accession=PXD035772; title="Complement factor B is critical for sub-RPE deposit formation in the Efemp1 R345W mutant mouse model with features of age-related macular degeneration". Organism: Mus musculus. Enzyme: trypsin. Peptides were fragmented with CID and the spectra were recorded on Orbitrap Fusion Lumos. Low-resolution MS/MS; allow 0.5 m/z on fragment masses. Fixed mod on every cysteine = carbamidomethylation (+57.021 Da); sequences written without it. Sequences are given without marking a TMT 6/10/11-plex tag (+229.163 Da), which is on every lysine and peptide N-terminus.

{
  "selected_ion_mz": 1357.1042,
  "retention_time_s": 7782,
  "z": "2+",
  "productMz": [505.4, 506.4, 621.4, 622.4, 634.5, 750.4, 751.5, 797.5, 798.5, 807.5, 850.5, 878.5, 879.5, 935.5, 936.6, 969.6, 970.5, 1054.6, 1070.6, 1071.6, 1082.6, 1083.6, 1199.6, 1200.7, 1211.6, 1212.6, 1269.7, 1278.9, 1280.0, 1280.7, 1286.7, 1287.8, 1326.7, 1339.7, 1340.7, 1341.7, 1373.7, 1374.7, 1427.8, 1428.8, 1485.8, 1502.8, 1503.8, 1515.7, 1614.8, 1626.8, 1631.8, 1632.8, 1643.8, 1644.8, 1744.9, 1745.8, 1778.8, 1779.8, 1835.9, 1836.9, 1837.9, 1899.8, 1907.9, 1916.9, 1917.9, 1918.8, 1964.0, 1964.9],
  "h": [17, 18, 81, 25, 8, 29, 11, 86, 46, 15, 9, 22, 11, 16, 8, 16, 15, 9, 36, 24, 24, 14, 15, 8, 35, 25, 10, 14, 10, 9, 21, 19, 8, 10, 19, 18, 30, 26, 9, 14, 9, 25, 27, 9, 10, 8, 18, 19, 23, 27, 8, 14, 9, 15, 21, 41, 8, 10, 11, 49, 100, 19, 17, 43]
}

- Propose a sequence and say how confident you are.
  #1 FEDEGAGFEESSETGDYEEK (confidence 99%)

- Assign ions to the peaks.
  505.4 [y2], 506.4 [b2], 621.4 [b3], 622.4 [b3 isotope], 634.5 [y3], 750.4 [b4], 751.5 [b4 isotope], 797.5 [y4], 798.5 [y4 isotope], 807.5 [b5], 850.5 [a6], 878.5 [b6], 879.5 [b6 isotope], 935.5 [b7], 936.6 [b7 isotope], 969.6 [y6], 1054.6 [a8], 1070.6 [y7], 1071.6 [y7 isotope], 1082.6 [b8], 1083.6 [b8 isotope], 1199.6 [y8], 1200.7 [y8 isotope], 1211.6 [b9], 1212.6 [b9 isotope], 1269.7 [y9-NH3], 1286.7 [y9], 1287.8 [y9 isotope], 1340.7 [b10], 1341.7 [b10 isotope], 1373.7 [y10], 1374.7 [y10 isotope], 1427.8 [b11], 1502.8 [y11], 1503.8 [y11 isotope], 1614.8 [y12-NH3], 1626.8 [b13-NH3], 1631.8 [y12], 1632.8 [y12 isotope], 1643.8 [b13], 1644.8 [b13 isotope], 1744.9 [b14], 1778.8 [y13], 1835.9 [y14], 1916.9 [b16], 1964.0 [y16]

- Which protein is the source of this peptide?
  Microtubule-associated protein 1B (Map1b, P14873), residues 923 to 942.